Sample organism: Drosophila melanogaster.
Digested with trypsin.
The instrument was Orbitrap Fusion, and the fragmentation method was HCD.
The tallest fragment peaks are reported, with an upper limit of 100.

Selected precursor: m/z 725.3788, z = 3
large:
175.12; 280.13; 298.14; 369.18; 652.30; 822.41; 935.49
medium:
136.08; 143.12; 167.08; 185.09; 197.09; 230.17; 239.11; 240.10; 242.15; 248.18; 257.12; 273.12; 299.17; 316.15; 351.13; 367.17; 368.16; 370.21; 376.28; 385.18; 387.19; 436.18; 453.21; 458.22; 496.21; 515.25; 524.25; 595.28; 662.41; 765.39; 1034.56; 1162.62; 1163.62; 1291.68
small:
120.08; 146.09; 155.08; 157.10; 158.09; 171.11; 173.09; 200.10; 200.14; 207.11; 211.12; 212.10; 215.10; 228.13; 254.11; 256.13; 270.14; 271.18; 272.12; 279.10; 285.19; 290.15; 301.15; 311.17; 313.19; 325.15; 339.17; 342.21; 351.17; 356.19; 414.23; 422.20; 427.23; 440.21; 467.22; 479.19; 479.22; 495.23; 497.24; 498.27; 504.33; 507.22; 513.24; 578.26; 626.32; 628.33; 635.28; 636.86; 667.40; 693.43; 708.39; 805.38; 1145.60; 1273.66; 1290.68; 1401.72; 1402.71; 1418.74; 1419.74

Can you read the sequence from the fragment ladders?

Precursor: m/z 725.3788; charge: 3+; neutral mass: 2173.115 Da.

Starting from water plus a proton (19.018), the y series reads from the C-terminus:
y1 175.12: +156.10 = R
y2 290.15: +115.03 = D
y3 453.21: +163.06 = Y
y4 524.25: +71.04 = A
y5 595.28: +71.03 = A
y6 652.30: +57.02 = G
y7 765.39: +113.09 = L/I
y8 822.41: +57.02 = G
y9 935.49: +113.08 = L/I
y10 1034.56: +99.07 = V
y11 1162.62: +128.06 = Q
y12 1290.68: +128.06 = Q
y13 1418.74: +128.06 = Q
What is left from the last y ion to MH+: 755.38 = a stretch of undetermined residues

Starting from a proton (1.007), the b series reads from the N-terminus:
b2 215.10: +214.09 = possibly D + V (order not shown)
b3 316.15: +101.05 = T
b4 387.19: +71.04 = A
b5 458.22: +71.03 = A
b6 515.25: +57.03 = G
b7 628.33: +113.08 = L/I

Across the two ladders, b 628.33 to the complement of y 1418.74: 128.06 = Q

These steps get as far as <gap 214.09>TAAGLQQQQVLGLGAAYDR, leaving the gaps open. Leu and Ile weigh the same, so both are written L.

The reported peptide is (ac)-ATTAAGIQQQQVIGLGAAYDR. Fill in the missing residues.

214.09 = (ac)-AT (calculated 214.095)
Whole peptide: calculated 2173.113 Da, measured 2173.115.

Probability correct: 99%
Matched peaks:
175.12	y1
290.15	y2
453.21	y3
524.25	y4
595.28	y5
652.30	y6
765.39	y7
822.41	y8
935.49	y9
1034.56	y10
1162.62	y11
1290.68	y12
1418.74	y13
215.10	b2
316.15	b3
387.19	b4
458.22	b5
515.25	b6
628.33	b7
158.09	y1-NH3
273.12	y2-NH3
436.18	y3-NH3
507.22	y4-NH3
254.11	y4-NH3^2
578.26	y5-NH3
635.28	y6-NH3
805.38	y8-NH3
1145.60	y11-NH3
1273.66	y12-NH3
1401.72	y13-NH3
197.09	b2-H2O
298.14	b3-H2O
369.18	b4-H2O
440.21	b5-H2O
497.24	b6-H2O
143.12	internal GI-CO
155.08	internal TA-H2O
171.11	internal GI
173.09	internal TA
200.10	internal AAG
200.14	internal QV-CO
228.13	internal QV
242.15	internal IQ
257.12	internal QQ
279.10	internal YD
299.17	internal GIQ
301.15	internal TAAG
313.19	internal AAGI
356.19	internal QQV
370.21	internal IQQ
385.18	internal QQQ
427.23	internal GIQQ
498.27	internal IQQQ
513.24	internal QQQQ
136.08	Imm-Y
1163.62	y11+i
1291.68	y12+i
1402.71	y13-NH3+i
1419.74	y13+i